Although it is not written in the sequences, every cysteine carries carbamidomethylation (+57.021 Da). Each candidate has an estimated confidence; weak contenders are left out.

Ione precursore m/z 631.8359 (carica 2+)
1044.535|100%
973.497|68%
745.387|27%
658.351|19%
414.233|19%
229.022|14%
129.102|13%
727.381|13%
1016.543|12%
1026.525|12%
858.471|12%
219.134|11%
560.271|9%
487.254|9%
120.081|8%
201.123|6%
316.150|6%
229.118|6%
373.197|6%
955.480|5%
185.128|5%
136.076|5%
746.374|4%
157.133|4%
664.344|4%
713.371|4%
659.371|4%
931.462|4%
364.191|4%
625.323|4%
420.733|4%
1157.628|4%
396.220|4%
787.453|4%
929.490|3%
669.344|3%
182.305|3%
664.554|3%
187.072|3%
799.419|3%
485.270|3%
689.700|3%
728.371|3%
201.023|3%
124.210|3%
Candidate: KGIDPFSLDALS
Posterior probability: 0.99
Formula: C57H91N13O19; Error: +1.4 ppm; Matched intensity: 80%; Bond coverage: 7 of 11; From protein: T-complex protein 1 subunit zeta (CCT6A, P40227); Taxon: Homo sapiens; Precursor neutral mass: 1261.657 Da; Residues the ladder does not order: K1-D4, P5-F6
Peak annotations:
1044.535  b10
973.497  b9
745.387  b7
658.351  b6
414.233  b4
727.381  b7-H2O
1016.543  a10
1026.525  b10-H2O
858.471  b8
219.134  y2
560.271  internal PFSLD
487.254  b9^2
120.081  F immonium
201.123  y2-H2O
316.150  internal SLD
229.118  internal ID
373.197  b7^2
955.480  b9-H2O
185.128  internal AL
157.133  internal AL-CO
364.191  b7-H2O^2
420.733  b8-H2O^2
1157.628  b11
396.220  b4-H2O
187.072  internal DA

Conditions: The sample analysed here came from Homo sapiens. The sample: material: frontal cortex; clinical group: Alzheimer's disease. Proteins were proteolysed with Lys-N. Spectra from Orbitrap Eclipse, fragmentation method HCD.